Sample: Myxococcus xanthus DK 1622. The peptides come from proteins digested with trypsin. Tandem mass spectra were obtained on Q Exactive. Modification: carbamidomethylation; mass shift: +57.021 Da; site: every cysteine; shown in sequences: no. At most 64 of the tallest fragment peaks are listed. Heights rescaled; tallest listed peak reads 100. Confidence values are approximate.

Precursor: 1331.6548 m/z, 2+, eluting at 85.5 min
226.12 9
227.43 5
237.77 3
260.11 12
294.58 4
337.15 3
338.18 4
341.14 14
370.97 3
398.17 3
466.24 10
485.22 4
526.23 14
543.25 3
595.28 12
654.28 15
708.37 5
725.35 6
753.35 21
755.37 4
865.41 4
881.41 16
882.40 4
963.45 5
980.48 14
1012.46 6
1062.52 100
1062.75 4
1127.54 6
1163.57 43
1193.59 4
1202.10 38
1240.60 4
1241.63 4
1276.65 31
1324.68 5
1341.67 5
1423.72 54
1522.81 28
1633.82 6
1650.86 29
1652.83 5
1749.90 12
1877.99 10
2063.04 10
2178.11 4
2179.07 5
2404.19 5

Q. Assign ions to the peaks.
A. 338.18 [y2 +YR], 466.24 [y3 +Q], 595.28 [y4 +E], 708.37 [y5 +L], 1062.52 [y8 +PQE], 1163.57 [y9 +T], 1276.65 [y10 +L], 1423.72 [y11 +F], 1522.81 [y12 +V], 1650.86 [y13 +Q], 1749.90 [y14 +V], 1877.99 [y15 +Q], 2063.04 [y17 +GQ], 2178.11 [y18 +D], 1202.10 [y21^2 +PGA], 260.11 [b2 +MQ], 485.22 [b5 +PGA], 1012.46 [b10], 1633.82 [y13-17], 1193.59 [y21-17^2], 2179.07 [b20-18], 226.12 [internal QP], 341.14 [internal PGAD], 398.17 [internal PGADG], 526.23 [internal PGADGQ], 725.35 [internal PQELEQ]

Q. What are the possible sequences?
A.
1) MQPGADGQQVQVFLTPQELEQYR, 99%

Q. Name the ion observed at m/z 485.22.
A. The signal at m/z 485.22 corresponds to b5, namely the first 5 residues (MQPGA), charge 1+.

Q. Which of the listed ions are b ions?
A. b2, b5 and b10.